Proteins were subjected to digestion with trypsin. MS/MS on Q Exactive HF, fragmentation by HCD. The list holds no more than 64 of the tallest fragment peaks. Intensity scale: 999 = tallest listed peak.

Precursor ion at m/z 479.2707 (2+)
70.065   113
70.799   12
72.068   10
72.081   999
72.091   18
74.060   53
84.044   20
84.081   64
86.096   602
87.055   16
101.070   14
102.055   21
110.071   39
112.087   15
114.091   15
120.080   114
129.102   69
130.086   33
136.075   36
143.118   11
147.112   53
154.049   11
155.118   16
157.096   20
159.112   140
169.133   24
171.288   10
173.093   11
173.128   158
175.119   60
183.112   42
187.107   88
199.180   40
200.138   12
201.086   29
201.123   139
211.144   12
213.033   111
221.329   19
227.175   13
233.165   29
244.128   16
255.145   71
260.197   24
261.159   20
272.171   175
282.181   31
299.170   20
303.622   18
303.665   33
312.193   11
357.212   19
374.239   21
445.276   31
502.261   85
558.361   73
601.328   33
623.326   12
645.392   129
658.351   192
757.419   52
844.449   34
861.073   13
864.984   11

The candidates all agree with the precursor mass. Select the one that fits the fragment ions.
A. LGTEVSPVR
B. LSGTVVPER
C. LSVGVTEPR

The answer is C.

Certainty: 99%
Fragment assignments:
- y1+, 175.119
- y2+, 272.171
- y4+, 502.261
- y5+, 601.328
- y6+, 658.351
- y7+, 757.419
- y8+, 844.449
- b2+, 201.123
- b4+, 357.212
- y2-NH3+, 255.145
- b2-H2O+, 183.112
- b3-H2O+, 282.181
- a2+, 173.128
- VG-CO internal, 129.102
- VG internal, 157.096
- SV-CO internal, 159.112
- SV internal, 187.107
- SVG internal, 244.128
- imm(P), 70.065
- imm(V), 72.081
- imm(T), 74.060
- imm(E-H2O), 84.044
- imm(L/I), 86.096
- imm(E), 102.055
- imm(R-NH3), 112.087